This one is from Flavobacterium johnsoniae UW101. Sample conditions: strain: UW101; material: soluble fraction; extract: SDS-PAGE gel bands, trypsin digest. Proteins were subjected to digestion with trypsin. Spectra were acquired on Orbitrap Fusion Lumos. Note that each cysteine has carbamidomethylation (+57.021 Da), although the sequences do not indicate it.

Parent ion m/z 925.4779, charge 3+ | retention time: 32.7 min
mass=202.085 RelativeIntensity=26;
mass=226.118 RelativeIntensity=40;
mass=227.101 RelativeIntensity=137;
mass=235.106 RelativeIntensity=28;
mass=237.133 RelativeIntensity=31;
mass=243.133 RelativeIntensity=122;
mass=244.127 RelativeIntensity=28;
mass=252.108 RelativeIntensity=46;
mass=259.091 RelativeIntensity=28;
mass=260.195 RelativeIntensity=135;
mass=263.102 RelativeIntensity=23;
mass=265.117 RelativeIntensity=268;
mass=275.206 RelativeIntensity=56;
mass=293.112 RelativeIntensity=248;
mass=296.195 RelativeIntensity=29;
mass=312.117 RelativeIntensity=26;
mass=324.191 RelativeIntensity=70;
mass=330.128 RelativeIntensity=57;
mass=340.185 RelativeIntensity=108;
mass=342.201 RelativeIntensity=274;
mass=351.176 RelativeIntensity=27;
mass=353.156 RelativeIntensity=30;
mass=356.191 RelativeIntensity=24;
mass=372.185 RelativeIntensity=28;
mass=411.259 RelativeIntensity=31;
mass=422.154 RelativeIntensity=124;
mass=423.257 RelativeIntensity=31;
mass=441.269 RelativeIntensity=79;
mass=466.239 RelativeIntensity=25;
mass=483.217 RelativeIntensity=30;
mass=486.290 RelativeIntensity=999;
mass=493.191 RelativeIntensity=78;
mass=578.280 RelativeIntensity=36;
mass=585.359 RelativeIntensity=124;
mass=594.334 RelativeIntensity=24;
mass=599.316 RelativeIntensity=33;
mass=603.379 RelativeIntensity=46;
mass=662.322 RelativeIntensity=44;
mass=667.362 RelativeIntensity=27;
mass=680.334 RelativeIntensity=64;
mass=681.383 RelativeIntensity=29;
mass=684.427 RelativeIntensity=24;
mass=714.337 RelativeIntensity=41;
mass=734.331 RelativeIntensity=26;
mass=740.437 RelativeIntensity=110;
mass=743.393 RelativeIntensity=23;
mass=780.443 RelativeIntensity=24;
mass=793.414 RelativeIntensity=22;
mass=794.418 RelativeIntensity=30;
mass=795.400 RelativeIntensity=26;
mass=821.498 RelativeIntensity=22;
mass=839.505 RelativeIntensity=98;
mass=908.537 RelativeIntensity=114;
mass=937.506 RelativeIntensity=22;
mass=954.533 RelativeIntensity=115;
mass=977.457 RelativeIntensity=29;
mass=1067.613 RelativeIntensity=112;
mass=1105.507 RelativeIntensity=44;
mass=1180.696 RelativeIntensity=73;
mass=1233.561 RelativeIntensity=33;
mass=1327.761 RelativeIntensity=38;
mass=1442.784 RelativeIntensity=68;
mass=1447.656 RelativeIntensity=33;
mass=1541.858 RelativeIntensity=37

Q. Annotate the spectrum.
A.
ion	m/z
y2	275.206
y5	603.379
y6	740.437
y7	839.505
y8	954.533
y9	1067.613
y10	1180.696
y11	1327.761
y12	1442.784
y13	1541.858
b2	293.112
b3	422.154
b4	493.191
b6	734.331
b8	977.457
b9	1105.507
b10	1233.561
b12	1447.656
y7-H2O	821.498
y8-NH3	937.506
a2	265.117
EEA-H2O internal	312.117
EEA internal	330.128
LLD internal	342.201
VHN internal	351.176
HNT internal	353.156
QQV internal	356.191
QDK internal	372.185
LLDV internal	441.269
HNTI internal	466.239

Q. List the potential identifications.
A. YEEALQDKQQVDFLLDVHNTIKK (confidence 0.99)

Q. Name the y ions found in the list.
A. y2, y5, y6, y7, y8, y9, y10, y11, y12 and y13.

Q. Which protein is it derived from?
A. Peptidase families S8 and S53, subtilisin, kexin, sedolisin (Fjoh_1190, A5FKP7), residues 170 to 192.